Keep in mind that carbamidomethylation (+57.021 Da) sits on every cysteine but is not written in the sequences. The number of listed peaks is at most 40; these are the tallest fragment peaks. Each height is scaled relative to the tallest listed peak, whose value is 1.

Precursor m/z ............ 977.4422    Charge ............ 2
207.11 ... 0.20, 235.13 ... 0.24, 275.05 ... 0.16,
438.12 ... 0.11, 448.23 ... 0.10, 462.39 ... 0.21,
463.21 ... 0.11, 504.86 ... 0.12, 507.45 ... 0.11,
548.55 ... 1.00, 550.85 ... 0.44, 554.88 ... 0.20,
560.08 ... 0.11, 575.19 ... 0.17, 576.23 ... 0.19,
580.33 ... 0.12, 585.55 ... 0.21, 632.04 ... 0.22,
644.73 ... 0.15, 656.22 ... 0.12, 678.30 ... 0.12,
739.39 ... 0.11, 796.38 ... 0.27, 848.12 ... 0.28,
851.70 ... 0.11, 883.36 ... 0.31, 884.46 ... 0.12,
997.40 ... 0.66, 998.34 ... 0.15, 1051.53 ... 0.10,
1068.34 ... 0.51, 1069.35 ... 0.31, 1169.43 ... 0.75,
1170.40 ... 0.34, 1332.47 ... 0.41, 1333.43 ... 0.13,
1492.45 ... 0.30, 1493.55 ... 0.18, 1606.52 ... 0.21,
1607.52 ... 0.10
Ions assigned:
576.23: y5
739.39: y6 +Y
796.38: y7 +G
883.36: y8 +S
997.40: y9 +N
1068.34: y10 +A
1169.43: y11 +T
585.55: y11^2+
1332.47: y12 +Y
1492.45: y13 +C
1606.52: y14 +N
235.13: b2 +AY
462.39: b4 +IN
1051.53: y10-17
207.11: a2
884.46: y8 iso1
998.34: y9 iso1
1069.35: y10 iso1
1170.40: y11 iso1
1333.43: y12 iso1
1493.55: y13 iso1
1607.52: y14 iso1
Shortlist:
#1 AYINCYTANSGYTNVSR (0.99)
Mass error: +0.6 ppm; Cleavages seen: 11 of 16; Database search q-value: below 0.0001; Source protein: Glutaconate CoA-transferase subunit A (gctA, D6GTN1); Location: 69-85

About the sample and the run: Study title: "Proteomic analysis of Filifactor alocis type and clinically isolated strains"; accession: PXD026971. Derived from Filifactor alocis. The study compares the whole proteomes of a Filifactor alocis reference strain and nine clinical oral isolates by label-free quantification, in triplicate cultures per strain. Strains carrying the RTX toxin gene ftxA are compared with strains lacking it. Experimental condition: material: cells; medium: fastidious anaerobe agar; time: 3 days; extract: tryptic digest (PreOmics iST). Enzyme used for proteolysis: trypsin. The mass spectrometer used was Orbitrap Fusion, with HCD as the fragmentation method. Expect fragment mass errors of up to 0.5 m/z.